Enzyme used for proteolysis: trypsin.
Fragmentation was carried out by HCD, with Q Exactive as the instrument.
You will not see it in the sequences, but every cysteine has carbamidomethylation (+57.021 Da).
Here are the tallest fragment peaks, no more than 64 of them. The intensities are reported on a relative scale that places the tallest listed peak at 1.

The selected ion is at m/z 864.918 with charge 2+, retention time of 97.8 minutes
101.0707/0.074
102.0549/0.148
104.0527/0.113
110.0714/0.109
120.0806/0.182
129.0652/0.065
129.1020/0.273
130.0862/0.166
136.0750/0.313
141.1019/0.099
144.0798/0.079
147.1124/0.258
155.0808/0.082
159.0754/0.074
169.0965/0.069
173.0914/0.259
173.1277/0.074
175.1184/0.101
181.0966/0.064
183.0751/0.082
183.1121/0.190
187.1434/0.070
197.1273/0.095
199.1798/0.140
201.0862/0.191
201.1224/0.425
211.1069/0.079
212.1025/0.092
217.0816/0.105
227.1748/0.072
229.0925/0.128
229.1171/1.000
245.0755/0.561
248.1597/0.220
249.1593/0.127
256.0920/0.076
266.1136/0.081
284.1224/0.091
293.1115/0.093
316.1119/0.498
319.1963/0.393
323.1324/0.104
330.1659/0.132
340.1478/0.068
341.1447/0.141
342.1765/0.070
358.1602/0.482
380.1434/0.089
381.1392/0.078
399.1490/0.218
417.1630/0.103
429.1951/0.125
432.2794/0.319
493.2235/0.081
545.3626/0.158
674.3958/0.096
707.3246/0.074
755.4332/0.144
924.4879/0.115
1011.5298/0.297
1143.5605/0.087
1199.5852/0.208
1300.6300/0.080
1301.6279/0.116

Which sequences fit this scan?
IDEATGMSSYEILATK - 99%

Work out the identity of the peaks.
102.0549 -> imm(E), 104.0527 -> imm(M), 129.1020 -> y1-H2O, 130.0862 -> y1-NH3, 136.0750 -> imm(Y), 147.1124 -> y1, 155.0808 -> AT-H2O internal, 159.0754 -> TG internal, 173.0914 -> AT internal, 183.0751 -> EA-H2O internal, 199.1798 -> IL-CO internal, 201.0862 -> EA internal, 201.1224 -> a2, 211.1069 -> b2-H2O, 217.0816 -> DE-CO internal, 227.1748 -> IL internal, 229.1171 -> b2, 245.0755 -> DE internal, 248.1597 -> y2, 293.1115 -> YE internal, 316.1119 -> DEA internal, 319.1963 -> y3, 330.1659 -> a3, 340.1478 -> b3-H2O, 358.1602 -> b3, 380.1434 -> SYE internal, 429.1951 -> b4, 432.2794 -> y4, 493.2235 -> SYEI internal, 545.3626 -> y5, 674.3958 -> y6, 924.4879 -> y8, 1011.5298 -> y9, 1199.5852 -> y11, 1300.6300 -> y12, 1301.6279 -> y12 isotope

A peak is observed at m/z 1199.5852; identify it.
The ion at m/z 1199.5852 is y11, corresponding to the last 11 residues (GMSSYEILATK), charge 1+.